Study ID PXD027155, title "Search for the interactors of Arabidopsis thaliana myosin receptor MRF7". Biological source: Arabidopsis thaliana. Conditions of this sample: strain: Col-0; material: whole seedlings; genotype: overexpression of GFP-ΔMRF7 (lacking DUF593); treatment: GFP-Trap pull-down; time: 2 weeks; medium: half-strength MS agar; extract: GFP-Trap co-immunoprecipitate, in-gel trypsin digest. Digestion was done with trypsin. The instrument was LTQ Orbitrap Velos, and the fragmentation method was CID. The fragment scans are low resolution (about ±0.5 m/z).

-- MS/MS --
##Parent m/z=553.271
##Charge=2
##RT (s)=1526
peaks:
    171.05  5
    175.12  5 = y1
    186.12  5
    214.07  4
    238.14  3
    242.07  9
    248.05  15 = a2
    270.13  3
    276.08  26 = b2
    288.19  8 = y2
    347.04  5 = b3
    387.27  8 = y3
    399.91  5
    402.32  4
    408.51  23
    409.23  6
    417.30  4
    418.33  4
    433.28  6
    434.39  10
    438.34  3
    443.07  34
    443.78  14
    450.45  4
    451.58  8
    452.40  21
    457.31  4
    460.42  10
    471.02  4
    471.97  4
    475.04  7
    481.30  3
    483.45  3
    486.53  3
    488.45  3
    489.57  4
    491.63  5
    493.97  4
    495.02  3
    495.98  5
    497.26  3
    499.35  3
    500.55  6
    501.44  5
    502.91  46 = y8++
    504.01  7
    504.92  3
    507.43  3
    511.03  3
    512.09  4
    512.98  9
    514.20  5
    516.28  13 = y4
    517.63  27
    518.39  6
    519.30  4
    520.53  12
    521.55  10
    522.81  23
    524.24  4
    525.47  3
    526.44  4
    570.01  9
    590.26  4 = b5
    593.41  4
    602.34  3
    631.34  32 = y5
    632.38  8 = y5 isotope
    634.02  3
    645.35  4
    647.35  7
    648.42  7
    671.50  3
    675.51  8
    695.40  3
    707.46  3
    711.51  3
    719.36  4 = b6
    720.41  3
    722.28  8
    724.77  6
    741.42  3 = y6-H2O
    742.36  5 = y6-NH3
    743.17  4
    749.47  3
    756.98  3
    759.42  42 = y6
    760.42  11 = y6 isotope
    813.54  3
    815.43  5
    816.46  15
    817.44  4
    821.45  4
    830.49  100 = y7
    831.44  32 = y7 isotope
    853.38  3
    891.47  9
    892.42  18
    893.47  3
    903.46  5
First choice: TC[Propionamide]AQDEVLR
Match probability: 0.90
Mods: propionamide on C2
Calculated mass: 1104.5234 Da
Share of listed intensity explained: 41%
Cleavages seen: 8 of 8
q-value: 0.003
Protein match: F17A17.37 protein (ATHA2-1, Q9SFB1)
Neutral mass: 1104.527 Da